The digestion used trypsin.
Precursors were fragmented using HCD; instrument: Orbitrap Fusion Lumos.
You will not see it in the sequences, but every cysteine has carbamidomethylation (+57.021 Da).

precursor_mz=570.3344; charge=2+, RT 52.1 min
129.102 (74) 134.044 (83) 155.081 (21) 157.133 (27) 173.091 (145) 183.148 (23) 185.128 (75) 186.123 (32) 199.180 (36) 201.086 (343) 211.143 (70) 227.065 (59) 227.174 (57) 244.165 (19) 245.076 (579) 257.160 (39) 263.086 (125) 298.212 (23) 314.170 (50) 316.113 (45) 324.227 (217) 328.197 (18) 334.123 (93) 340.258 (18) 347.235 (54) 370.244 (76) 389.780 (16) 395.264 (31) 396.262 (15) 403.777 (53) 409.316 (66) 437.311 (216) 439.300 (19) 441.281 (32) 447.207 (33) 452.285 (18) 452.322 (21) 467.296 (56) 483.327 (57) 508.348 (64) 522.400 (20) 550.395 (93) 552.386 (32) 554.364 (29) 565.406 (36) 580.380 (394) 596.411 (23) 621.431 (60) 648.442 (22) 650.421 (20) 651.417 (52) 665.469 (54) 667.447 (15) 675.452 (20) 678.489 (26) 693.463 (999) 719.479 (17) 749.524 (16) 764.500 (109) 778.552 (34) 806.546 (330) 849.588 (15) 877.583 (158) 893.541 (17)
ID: AGKPLLIIAED (0.99)
PTMs: none; Formula: C52H90N12O16; Mass error: -4.8 ppm; Explained intensity: 84%; Observed mass: 1138.654 Da; Termini: one end was not made by the enzyme
Explained peaks:
y(1) 134.044
internal IA-CO 157.133
internal AE-CO 173.091
internal PL-CO 183.148
internal IA 185.128
internal GK 186.123
internal LL-CO 199.180
internal AE 201.086
internal PL 211.143
internal LL 227.174
y(2)-H2O 245.076
b(3) 257.160
y(2) 263.086
internal IIA 298.212
internal IAE 314.170
y(3)-H2O 316.113
internal PLL 324.227
y(3) 334.123
internal LLI 340.258
b(7)++ 347.235
b(8)-NH3++ 395.264
internal GKPL 396.262
b(8)++ 403.777
internal PLLI 437.311
b(9)++ 439.300
y(4) 447.207
internal KPLL 452.322
b(5) 467.296
internal PLLII 550.395
a(6) 552.386
b(6) 580.380
internal PLLIIA 621.431
a(7) 665.469
b(7)-H2O 675.452
b(7) 693.463
a(8) 778.552
b(8) 806.546
a(9) 849.588
b(9) 877.583